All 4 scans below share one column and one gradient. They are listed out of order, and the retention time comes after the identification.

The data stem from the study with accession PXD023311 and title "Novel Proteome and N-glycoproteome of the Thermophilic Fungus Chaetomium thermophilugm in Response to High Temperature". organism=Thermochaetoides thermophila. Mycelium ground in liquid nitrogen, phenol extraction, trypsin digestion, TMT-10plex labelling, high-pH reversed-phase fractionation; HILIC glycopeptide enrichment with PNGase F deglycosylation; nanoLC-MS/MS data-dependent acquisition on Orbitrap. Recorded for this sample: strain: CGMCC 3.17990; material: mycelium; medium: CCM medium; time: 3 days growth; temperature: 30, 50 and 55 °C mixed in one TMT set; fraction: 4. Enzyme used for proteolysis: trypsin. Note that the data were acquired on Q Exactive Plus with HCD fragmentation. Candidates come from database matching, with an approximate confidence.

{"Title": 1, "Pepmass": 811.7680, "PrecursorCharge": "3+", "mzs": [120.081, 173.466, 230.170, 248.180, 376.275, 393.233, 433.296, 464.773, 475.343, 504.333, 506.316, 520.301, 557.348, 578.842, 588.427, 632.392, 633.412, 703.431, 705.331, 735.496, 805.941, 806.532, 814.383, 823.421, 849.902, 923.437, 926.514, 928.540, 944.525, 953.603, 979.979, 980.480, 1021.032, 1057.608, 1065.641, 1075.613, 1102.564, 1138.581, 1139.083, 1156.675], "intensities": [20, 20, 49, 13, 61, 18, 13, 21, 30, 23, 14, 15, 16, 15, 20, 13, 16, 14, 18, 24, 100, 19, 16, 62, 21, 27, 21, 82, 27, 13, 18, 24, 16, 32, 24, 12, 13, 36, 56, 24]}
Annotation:
376.275 y1+ +K(tmt)
475.343 y2+ +V
588.427 y3+ +L
735.496 y4+ +F
806.532 y5+ +A
953.603 y6+ +F
805.941 y12++
1021.032 y16++
393.233 b1+ +(tmt)-Y
506.316 b2+ +L
823.421 b5+ +MAN(deam)
705.331 b10++
814.383 b12++ +AF
849.902 b13++ +A
923.437 b14++ +F
979.979 b15++ +L
120.081 imm F
230.170 whole tag
980.480 b15++ iso1
Best hit: (tmt)-YLMAN(deam)GRDEEAFAFLVK(tmt), 99%
Recorded at 32.7 min

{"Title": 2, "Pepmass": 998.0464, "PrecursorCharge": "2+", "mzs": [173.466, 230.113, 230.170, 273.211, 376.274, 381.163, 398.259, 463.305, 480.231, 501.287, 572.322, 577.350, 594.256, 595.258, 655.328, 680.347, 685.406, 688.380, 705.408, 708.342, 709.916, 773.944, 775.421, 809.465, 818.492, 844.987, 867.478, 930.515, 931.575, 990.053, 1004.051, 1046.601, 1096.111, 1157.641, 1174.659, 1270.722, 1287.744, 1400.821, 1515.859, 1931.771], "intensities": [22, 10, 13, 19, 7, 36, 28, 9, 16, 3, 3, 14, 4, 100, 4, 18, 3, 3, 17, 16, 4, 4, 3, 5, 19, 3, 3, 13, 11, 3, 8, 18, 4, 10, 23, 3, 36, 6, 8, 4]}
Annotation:
376.274 y1+ +K(tmt)
463.305 y2+ +S
577.350 y3+ +N
705.408 y4+ +Q
818.492 y5+ +L
931.575 y6+ +I
1046.601 y7+ +D
1174.659 y8+ +Q
1287.744 y9+ +L
1400.821 y10+ +I
1515.859 y11+ +D
381.163 b1+ +(tmt)-C(triox)
480.231 b2+ +V
595.258 b3+ +D
708.342 b4+ +I
688.380 y4-NH3+
1157.641 y8-NH3+
1270.722 y9-NH3+
680.347 a4+
230.170 whole tag
Best hit: (tmt)-C(triox)VDILQDILQNSK(tmt), 90%
Recorded at 36.0 min

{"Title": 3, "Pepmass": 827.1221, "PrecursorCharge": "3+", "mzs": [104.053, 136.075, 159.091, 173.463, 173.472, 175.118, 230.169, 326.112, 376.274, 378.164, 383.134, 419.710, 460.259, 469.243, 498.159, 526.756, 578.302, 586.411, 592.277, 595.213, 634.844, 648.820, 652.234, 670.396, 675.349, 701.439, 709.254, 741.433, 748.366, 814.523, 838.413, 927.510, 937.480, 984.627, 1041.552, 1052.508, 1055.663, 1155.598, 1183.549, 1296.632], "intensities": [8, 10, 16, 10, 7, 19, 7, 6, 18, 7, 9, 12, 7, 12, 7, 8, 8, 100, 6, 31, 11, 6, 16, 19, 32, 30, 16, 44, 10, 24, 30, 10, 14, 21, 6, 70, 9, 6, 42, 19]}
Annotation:
376.274 y1+ +K(tmt)
586.411 y3+ +PL
701.439 y4+ +D
814.523 y5+ +L
984.627 y7+ +GI
1055.663 y8+ +A
675.349 b5+
838.413 b6+ +Y
937.480 b7+ +V
1052.508 b8+ +D
1183.549 b9+ +M
1296.632 b10+ +I
378.164 YVD internal
104.053 imm M
136.075 imm Y
230.169 whole tag
Best hit: (tmt)-SATGEYVDMIQAGILDPLK(tmt), 99%
Recorded at 34.1 min

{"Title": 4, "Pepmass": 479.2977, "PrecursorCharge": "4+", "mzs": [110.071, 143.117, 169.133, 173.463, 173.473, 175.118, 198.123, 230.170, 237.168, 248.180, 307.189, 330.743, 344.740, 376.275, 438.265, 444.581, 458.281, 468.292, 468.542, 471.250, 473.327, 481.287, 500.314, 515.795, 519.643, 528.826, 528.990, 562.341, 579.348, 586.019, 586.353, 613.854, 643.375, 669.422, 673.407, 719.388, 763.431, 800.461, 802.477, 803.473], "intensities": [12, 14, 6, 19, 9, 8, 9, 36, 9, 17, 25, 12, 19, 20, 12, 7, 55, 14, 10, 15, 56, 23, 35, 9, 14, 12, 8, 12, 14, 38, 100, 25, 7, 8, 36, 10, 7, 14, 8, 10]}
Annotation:
376.275 y1+ +K(tmt)
473.327 y2+ +P
237.168 y2++
458.281 y7++
515.795 y8++ +N(deam)
613.854 y10++ +PV
344.740 b2++ +(tmt)-TK(tmt)
500.314 b5++ +PVN(deam)
528.826 b6++ +G
579.348 b7++ +T
643.375 b9++ +AG
481.287 b10+++ +R
669.422 y4-NH3+
230.170 whole tag
Best hit: (tmt)-TK(tmt)PVN(deam)GTAGRPK(tmt), 99%
Recorded at 8.4 min